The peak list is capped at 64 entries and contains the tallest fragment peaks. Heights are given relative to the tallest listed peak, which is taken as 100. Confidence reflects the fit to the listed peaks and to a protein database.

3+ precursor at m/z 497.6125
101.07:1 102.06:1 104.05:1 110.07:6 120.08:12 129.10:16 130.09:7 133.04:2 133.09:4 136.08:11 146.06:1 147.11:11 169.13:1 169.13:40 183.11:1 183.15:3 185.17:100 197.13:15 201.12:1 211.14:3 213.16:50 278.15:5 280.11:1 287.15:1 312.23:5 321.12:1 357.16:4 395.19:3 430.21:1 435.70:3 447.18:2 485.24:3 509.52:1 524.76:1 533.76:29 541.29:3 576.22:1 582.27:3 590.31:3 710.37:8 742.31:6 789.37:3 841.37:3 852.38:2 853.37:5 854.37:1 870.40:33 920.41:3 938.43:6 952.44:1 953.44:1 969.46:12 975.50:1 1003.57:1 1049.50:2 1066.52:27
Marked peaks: {"immonium E": 102.06, "immonium M": 104.05, "immonium F": 120.08, "y1-H2O": 129.10, "y1-NH3": 130.09, "immonium C(cam)": 133.04, "y1": 147.11, "internal-PV-CO": 169.13, "internal-IP-CO": 183.15, "a2": 185.17, "internal-PV": 197.13, "internal-IP": 211.14, "b2": 213.16, "y2": 278.15, "b3": 312.23, "internal-PVC[Carbamidomethyl]": 357.16, "y6++": 435.70, "y7++": 485.24, "y8-H2O++": 524.76, "y8++": 533.76, "y9++": 590.31, "y5": 710.37, "internal-PVC[Carbamidomethyl]FRE": 789.37, "y6-H2O": 852.38, "y6-NH3": 853.37, "y6": 870.40, "y7-NH3": 952.44, "y7-NH3 isotope": 953.44, "y7": 969.46, "y8-NH3": 1049.50, "y8": 1066.52}
Best match: VLVIPVC[Carbamidomethyl]FREMK (99%)
Modified residues: carbamidomethylation on C7 | Theoretical neutral mass: 1489.8149 Da | Precursor error: +0.5 ppm | Matched intensity: 86% | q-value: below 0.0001 | From protein: Leucine-rich repeat and calponin homology domain-containing protein 1 (Lrch1, P62046) | Precursor neutral mass: 1489.816 Da | Stretches of unproven order: V1-L2, F8-E10

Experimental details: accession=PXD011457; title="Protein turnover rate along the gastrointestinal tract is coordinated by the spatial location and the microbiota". Species of origin: Mus musculus. Sample details: fraction: SAX fraction pH 11. Cleavage enzyme: trypsin. Which fragmentation method? HCD.